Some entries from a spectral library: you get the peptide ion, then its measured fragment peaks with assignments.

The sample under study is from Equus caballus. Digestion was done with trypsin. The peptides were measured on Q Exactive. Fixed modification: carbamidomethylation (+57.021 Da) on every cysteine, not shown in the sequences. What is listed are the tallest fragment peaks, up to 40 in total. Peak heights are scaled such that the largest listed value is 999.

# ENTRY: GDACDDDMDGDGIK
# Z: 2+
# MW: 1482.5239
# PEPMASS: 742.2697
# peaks
299.062;999
133.043;635 (immonium C(cam))
167.056;519
147.113;466 (y1+)
126.055;425
359.028;406
138.055;392
317.218;373 (y3+)
173.056;367 (b2+)
489.267;336 (y5+)
735.332;332 (y7+)
965.382;322 (y9+)
1080.409;289 (y10+)
136.076;286
129.102;280 (y1-H2O+)
239.095;275
604.296;262 (y6+)
243.108;254
127.050;248
204.087;218
130.086;143 (y1-NH3+)
Match probability: 99%

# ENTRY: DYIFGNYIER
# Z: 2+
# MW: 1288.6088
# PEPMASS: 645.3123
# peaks
251.103;999 (a2+)
898.441;543 (y7+)
279.098;379 (b2+)
751.373;375 (y6+)
120.081;296 (immonium F)
136.076;271 (immonium Y)
175.119;253 (y1+)
200.140;235
129.103;228
327.211;169
326.207;151
1011.529;92 (y8+)
229.155;77
304.162;76 (y2+)
319.140;74 (int FGN)
147.113;74
229.118;72
249.160;66
335.135;66 (int GNY)
170.096;65
228.134;64
197.129;62
110.072;55
233.165;55
233.092;53
201.123;49
130.086;49
694.354;48 (y5+)
155.118;47
127.087;46
245.077;44
454.209;43
302.171;42
449.715;40
417.245;40 (y3+)
169.134;26
146.060;25
244.166;25
Match probability: 99%